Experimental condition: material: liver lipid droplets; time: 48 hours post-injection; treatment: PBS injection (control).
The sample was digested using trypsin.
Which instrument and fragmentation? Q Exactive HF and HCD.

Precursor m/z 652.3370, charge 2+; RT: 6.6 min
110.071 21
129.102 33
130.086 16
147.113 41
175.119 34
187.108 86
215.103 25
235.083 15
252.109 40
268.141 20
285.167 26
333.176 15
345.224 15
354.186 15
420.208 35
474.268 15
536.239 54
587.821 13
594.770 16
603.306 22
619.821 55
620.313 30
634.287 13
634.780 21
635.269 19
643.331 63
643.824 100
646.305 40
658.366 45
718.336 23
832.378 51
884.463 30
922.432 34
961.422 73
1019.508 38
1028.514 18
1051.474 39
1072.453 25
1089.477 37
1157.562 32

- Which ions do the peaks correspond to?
  y1 +K: 147.113
y3 +GE: 333.176
y4 +S: 420.208
y6 +PE: 646.305
y9 +PLY: 1019.508
b2 +QR: 285.167
b5 +PLY: 658.366
b7 +PE: 884.463
b9 +SG: 1028.514
b10 +E: 1157.562
y1-H2O: 129.102
y1-NH3: 130.086
b2-NH3: 268.141
prec-H2O^2: 643.331
prec-NH3^2: 643.824

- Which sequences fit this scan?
  1. QRPLYPESGEK (confidence 0.99)
Another precursor seems to contribute: DVQENDEEAVR, charge 2, m/z 652.29; its peaks: y1 175.119, b2 215.103, y3 345.224, y4 474.268, y5 603.306, y6 718.336, y7 832.378, y8 961.422, y9 1089.477